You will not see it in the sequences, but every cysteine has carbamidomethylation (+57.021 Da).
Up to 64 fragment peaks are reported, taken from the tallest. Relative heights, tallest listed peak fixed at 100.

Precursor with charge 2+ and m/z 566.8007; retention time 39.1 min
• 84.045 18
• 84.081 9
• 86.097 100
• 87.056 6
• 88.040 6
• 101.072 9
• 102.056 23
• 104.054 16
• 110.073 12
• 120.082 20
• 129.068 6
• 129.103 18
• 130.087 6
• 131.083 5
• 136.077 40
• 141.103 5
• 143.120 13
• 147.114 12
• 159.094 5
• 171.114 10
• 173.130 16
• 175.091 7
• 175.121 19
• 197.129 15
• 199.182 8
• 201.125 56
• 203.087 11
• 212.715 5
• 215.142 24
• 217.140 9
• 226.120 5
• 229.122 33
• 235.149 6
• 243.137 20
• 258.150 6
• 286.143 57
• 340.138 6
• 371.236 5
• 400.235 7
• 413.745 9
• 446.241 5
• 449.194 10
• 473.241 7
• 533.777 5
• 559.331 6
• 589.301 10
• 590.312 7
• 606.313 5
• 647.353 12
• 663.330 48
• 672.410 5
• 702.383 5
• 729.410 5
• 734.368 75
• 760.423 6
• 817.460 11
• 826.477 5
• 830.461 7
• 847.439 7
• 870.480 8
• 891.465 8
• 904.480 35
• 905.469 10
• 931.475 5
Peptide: DLGLAGSCLAR [99%]
Modifications: only the fixed ones | Error: +14.3 ppm | Explained intensity: 49% | Cleavages seen: 6 of 10 | Source protein: Collagen alpha-2(IV) chain (COL4A2, P08572) | Location: 1530-1540 | Measured neutral mass: 1131.587 Da | Cleavage: one end was not made by the enzyme | Order not shown by the fragments: D1-L2, S7-A10
Assigned peaks: 86.097 -> Imm-L/I, 88.040 -> a1, 101.072 -> internal AG-28, 129.068 -> internal AG, 143.120 -> internal LG-28, 171.114 -> internal LG, 175.121 -> y1, 201.125 -> a2, 229.122 -> b2, 258.150 -> a3, 286.143 -> b3, 606.313 -> y5, 663.330 -> y6, 734.368 -> y7, 904.480 -> y9

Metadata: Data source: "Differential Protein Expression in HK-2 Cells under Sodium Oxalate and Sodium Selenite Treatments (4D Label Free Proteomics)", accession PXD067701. The biological source of the sample is Homo sapiens. Experimental condition: strain: HK-2; material: cells. The protein sample was treated with trypsin for digestion. Acquisition details: instrument Q Exactive, fragmentation HCD.